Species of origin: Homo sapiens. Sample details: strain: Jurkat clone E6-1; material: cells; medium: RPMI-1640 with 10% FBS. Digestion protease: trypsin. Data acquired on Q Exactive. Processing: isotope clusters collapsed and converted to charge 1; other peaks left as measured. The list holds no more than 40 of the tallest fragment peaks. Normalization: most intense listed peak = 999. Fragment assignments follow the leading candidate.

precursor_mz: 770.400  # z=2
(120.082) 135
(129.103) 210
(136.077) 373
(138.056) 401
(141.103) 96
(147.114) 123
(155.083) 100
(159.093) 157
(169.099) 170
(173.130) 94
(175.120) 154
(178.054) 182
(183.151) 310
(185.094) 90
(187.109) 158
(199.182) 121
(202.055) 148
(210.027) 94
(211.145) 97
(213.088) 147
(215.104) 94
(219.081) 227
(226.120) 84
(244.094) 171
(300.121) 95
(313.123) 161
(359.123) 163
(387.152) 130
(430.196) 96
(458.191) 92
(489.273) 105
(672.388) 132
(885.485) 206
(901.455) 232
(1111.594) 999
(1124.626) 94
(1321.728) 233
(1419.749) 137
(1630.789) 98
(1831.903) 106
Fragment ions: y1 = 175.120; y6 = 672.388; y8 = 901.455; y10 = 1111.594; y12 = 1321.728; b2 = 219.081; b2-CH4SO = 155.083
Hits:
* AM(+15.99)PLPLNDVAQAQR, 0.90
PTMs: oxidation on M2 | Elemental formula: C65H110N20O21S | Protein match: Capping protein, Arp2/3 and myosin-I linker protein 2 (CARMIL2, Q6F5E8) | Taxon: Homo sapiens | Measured neutral mass: 1538.785 Da | Order taken from the database: A1-M2, P3-L4, P5-L6, N7-D8, V9-Q13